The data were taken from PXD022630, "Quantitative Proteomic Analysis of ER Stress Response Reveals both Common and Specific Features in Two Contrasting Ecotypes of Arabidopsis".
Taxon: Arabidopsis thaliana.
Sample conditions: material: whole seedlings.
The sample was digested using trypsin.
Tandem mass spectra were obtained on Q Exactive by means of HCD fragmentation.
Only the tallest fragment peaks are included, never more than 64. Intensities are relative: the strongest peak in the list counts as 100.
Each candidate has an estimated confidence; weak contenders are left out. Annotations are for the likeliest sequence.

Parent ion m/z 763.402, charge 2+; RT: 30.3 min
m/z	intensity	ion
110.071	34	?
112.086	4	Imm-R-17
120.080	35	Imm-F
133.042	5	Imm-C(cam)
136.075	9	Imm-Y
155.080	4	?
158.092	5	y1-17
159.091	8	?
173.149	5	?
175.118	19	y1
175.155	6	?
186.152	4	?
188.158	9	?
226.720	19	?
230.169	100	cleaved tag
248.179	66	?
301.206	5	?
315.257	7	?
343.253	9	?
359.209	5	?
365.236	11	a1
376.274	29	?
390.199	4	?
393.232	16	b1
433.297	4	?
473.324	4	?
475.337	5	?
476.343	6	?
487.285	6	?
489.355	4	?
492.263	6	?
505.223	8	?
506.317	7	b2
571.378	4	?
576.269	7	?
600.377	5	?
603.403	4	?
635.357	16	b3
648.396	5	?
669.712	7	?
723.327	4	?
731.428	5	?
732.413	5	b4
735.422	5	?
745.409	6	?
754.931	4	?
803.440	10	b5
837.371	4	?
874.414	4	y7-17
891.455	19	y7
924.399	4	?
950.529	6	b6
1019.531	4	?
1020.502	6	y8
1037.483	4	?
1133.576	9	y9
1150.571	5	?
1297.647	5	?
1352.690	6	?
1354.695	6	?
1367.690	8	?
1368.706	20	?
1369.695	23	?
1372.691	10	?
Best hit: (+229.16)-YLEPAFC(+57.02)IQR
Conf.: 0.99
Elemental formula: C67[13C]4H109N16[15N]O18S | Observed mass: 1524.789 Da